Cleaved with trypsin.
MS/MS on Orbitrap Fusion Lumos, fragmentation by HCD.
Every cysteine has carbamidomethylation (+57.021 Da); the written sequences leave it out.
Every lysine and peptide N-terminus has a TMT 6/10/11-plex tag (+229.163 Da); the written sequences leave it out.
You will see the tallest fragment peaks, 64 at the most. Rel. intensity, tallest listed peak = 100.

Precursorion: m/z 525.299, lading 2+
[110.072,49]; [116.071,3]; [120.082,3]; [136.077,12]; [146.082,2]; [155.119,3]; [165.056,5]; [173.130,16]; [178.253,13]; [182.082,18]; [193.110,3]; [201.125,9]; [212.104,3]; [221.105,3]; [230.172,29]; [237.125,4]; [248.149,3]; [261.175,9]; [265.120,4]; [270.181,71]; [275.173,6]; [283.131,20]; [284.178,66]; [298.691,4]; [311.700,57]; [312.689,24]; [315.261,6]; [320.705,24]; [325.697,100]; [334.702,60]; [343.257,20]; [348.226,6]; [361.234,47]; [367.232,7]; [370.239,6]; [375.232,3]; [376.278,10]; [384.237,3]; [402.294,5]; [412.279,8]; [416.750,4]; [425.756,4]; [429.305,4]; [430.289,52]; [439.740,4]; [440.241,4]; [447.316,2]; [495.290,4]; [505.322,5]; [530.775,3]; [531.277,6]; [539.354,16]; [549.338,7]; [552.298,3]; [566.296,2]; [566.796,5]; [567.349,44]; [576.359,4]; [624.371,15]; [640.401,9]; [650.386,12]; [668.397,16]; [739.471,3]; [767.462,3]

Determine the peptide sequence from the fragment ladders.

The precursor has m/z 525.299 and charge 2+, which gives a neutral mass of 1048.583 Da.

b ladder (N-terminus first), start = proton (1.007):
b1 343.257: +342.250 = L/I with the terminal +229.16
b2 430.289: +87.032 = S
b3 567.349: +137.060 = H
b4 668.397: +101.048 = T
b5 767.462: +99.065 = V
Interval from the last b ion to the full peptide (MH+ less H2O): 264.12 = possibly T + Y (order not shown)

These steps get as far as LSHTV<264.12>, leaving the gaps open. Each L may be isoleucine.

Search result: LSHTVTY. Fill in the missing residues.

264.12 Da is TY, whose residues add up to 264.111.
Calculated mass 1048.576 Da; observed 1048.583 Da.

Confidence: 98%
Fragment annotation: b(4)-H2O²⁺ = 325.697; b(4)²⁺ = 334.702; b(2) = 430.289; imm(H) = 110.072; b(3) = 567.349; intact tag = 230.172; y(2) = 283.131; b(1) = 343.257; y(1) = 182.082; a(3) = 539.354; int(TV-CO) = 173.130; b(4) = 668.397; imm(Y) = 136.077; b(4)-H2O = 650.386; int(TV) = 201.125; a(4) = 640.401; b(2)-H2O = 412.279; b(3)-H2O = 549.338; a(1) = 315.261; a(2) = 402.294; y(2)-H2O = 265.120; b(6)-H2O²⁺ = 425.756; b(5)²⁺ = 384.237; b(5) = 767.462; a(5) = 739.471; b(5)-H2O²⁺ = 375.232